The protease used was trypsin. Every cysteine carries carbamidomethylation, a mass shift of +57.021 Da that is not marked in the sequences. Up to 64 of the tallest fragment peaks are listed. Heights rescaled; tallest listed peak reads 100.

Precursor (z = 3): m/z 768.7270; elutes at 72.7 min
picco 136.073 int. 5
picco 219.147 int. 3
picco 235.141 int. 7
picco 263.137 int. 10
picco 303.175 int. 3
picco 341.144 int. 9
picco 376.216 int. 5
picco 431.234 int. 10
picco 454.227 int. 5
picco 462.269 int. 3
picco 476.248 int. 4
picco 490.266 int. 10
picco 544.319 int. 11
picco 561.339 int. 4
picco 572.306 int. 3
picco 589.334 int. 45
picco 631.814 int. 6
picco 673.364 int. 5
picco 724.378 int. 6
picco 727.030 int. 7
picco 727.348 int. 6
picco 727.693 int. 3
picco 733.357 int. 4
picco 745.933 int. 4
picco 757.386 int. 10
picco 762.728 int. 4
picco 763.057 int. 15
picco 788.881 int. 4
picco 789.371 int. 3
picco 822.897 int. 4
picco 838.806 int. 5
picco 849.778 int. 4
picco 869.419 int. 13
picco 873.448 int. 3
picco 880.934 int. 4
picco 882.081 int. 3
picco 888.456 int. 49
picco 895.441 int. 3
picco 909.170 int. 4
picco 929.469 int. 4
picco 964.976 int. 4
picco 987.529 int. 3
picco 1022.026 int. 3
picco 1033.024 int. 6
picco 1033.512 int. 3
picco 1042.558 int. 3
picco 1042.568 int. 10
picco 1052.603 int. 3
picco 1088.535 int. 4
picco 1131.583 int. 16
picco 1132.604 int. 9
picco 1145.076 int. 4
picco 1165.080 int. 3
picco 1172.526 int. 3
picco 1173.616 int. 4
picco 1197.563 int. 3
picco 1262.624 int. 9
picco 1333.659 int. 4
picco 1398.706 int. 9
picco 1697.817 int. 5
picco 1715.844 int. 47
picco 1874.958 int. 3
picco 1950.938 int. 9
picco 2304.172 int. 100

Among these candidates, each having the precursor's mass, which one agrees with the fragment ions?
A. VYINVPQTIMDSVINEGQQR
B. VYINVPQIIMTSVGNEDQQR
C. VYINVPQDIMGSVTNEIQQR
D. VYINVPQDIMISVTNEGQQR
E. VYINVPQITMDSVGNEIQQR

C; VYINVPQDIMGSVTNEIQQR.

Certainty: confident, 99%
Fragment annotation:
  2304.172 parent+
  888.456 y7+
  1715.844 y15+
  589.334 b5+
  1131.583 y10+
  763.057 parent-NH3+++
  544.319 y4+
  490.266 b4+
  263.137 b2+
  431.234 y3+
  1262.624 y11+
  1398.706 b13-H2O+
  341.144 int(PQD)
  235.141 a2+
  631.814 y11++
  1697.817 y15-H2O+
  673.364 y5+
  454.227 int(PQDI)
  136.073 immonium Y
  376.216 b3+
  762.728 parent-H2O+++
  1173.616 b10+
  964.976 y17++
  561.339 a5+
  929.469 b8+
  303.175 y2+
  462.269 a4+
  572.306 b5-NH3+
  987.529 y8+
  1042.558 b9+